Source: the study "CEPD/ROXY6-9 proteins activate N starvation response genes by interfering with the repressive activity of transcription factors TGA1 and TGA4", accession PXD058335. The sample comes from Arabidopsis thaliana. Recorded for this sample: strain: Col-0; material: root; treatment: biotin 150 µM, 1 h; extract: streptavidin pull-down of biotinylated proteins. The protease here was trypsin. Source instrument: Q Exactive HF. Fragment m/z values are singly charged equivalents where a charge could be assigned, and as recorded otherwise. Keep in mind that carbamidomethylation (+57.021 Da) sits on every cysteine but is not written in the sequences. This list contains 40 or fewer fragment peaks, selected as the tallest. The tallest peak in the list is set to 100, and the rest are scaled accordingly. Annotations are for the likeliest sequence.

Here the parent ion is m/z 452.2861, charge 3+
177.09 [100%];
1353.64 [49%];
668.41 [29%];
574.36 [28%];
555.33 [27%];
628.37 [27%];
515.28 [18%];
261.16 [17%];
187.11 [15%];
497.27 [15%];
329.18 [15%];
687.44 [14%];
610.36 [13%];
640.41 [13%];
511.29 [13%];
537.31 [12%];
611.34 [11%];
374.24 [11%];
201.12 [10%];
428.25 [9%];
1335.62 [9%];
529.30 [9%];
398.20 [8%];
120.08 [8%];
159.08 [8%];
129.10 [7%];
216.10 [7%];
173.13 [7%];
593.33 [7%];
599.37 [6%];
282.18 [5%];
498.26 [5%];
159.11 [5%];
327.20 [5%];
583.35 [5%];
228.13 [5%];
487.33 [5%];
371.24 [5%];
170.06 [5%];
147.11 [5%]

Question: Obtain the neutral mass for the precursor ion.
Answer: In daltons, 1353.836, from (m/z − 1.00728) × 3.

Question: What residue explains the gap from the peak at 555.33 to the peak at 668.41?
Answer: A gap of 113.08 fits leucine or isoleucine (L/I), residue mass 113.08.

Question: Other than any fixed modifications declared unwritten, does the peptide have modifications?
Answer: No, none to report.

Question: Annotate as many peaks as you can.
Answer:
147.11: y1
261.16: y2
374.24: y3
487.33: y4
574.36: y5
687.44: y6
371.24: b3
555.33: b5
668.41: b6
129.10: y1-H2O
537.31: b5-H2O
640.41: a6
428.25: int SLIN

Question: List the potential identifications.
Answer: TRIPSILSLINK
How sure: 0.99
Also possible: none close

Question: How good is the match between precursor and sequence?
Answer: The computed m/z is 452.2854; the error is therefore +1.5 ppm.

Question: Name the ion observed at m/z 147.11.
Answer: m/z 147.11 is identified as y1, representing the last residue (K), charge 1+.

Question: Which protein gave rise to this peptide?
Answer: Phragmoplastin DRP1E (DRP1E, Q9FNX5), residues 303 to 314; it is shared, with other genes numbering 2.

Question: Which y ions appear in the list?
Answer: y1, y2, y3, y4, y5 and y6.